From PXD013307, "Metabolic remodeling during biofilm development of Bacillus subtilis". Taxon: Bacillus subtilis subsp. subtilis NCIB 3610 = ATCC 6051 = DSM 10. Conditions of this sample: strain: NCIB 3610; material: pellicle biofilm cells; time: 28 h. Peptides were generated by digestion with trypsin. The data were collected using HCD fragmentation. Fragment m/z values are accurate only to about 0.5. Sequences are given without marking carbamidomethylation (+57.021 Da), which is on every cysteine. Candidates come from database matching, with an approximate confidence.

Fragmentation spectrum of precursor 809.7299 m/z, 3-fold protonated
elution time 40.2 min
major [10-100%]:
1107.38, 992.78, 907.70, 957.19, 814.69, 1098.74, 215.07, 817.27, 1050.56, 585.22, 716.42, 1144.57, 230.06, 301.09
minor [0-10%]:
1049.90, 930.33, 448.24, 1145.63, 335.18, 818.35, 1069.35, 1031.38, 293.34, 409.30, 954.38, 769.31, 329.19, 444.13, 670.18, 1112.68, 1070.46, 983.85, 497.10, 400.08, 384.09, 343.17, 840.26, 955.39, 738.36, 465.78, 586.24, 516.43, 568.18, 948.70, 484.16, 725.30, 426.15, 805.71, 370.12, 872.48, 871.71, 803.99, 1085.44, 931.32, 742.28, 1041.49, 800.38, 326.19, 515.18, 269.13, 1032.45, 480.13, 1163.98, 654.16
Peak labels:
215.07	b2+
301.09	a3+
329.19	b3+
335.18	y2+
426.15	b4-H2O+
444.13	b4+
448.24	y3+
515.18	b5+
568.18	y4-NH3+
585.22	y4+
586.24	y4+ iso1
716.42	y5+
814.69	y13++
817.27	y6+
818.35	y6+ iso1
907.70	y15++
930.33	y7+
931.32	y7+ iso1
957.19	y16++
992.78	y17++
1031.38	y8+
1032.45	y8+ iso1
1049.90	y18++
1107.38	y19++
1144.57	y9+
1145.63	y9+ iso1
Suggested sequence: TINDAVADRPDDLTITMHICR 99%
Modified residues: only the fixed ones
Theoretical neutral mass: 2426.1682 Da
Intensity explained: 70%
Cleavages seen: 14 of 20
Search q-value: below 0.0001
Taxon: Bacillus subtilis
Measured neutral mass: 2426.168 Da
Order not fixed by the main ion series: T1-I2, A7-D8, R9-D12, C20-R21